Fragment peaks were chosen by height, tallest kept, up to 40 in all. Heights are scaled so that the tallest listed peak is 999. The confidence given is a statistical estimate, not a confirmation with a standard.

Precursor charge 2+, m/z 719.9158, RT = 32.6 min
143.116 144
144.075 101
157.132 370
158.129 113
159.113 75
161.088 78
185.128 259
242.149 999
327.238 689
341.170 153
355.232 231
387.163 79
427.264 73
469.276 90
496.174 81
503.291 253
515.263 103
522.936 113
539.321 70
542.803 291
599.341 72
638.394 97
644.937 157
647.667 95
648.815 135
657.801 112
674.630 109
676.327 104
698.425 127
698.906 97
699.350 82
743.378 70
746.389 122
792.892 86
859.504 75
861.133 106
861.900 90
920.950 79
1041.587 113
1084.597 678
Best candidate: AIGLPEELIQKGK[Carbamyl]
Conf.: 20%
Other candidates: AIGLPEELIQK[Carbamyl]GK 20%
Too few site-determining ions to place the modification firmly.
Neutral mass: 1437.817 Da
Fragment assignments, assuming the first: 242.149 = b3, 327.238 = a4, 1084.597 = y9, 157.132 = a2, 542.803 = y9^2, 185.128 = b2, 503.291 = y4, 355.232 = b4, 427.264 = int. IQKG, 599.341 = y10^2

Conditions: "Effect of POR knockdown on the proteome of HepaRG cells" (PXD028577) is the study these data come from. The sample comes from Homo sapiens. The sample: strain: HepaRG; material: differentiated HepaRG cells; genotype: vector control. Digested with trypsin. Measured on 6550 iFunnel Q-TOF LC/MS.